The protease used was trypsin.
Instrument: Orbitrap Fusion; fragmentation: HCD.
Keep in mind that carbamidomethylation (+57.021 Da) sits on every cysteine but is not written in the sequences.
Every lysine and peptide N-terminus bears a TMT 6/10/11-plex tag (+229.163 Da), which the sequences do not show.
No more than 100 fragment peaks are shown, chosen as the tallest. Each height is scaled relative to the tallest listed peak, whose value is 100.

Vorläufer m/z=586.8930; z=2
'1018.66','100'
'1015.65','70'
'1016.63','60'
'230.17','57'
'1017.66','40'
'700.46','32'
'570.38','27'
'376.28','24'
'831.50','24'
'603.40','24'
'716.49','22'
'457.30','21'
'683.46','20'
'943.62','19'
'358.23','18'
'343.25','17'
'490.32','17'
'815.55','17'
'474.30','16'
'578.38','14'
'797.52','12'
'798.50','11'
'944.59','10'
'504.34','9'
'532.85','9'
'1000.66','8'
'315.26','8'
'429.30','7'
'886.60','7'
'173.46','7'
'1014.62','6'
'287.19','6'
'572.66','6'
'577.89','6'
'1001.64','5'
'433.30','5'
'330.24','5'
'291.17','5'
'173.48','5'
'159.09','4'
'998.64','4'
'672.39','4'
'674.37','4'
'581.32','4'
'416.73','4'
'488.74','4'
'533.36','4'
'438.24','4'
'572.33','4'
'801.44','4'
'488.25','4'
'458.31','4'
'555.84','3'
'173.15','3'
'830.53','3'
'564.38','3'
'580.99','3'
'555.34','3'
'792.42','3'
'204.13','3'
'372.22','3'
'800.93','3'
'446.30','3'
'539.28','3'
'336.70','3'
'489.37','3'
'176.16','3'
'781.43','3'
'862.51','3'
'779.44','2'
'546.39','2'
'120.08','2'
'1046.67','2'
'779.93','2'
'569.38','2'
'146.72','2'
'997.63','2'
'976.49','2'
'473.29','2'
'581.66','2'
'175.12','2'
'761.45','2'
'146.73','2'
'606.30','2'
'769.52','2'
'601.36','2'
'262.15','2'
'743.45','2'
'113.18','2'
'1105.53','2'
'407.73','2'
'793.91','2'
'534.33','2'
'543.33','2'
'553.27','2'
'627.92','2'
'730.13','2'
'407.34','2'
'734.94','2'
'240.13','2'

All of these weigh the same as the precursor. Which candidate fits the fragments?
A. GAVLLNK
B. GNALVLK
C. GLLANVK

Best fit: A

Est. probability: 0.99
Identified fragments:
230.17	whole tag
570.38	b(4)
376.28	y(1)
603.40	y(3)
716.49	y(4)
457.30	b(3)
683.46	b(5)
358.23	b(2)
490.32	y(2)
815.55	y(5)
578.38	p-NH3++
797.52	b(6)
429.30	a(3)
886.60	y(6)
287.19	b(1)
577.89	p-H2O++
330.24	a(2)
473.29	y(2)-NH3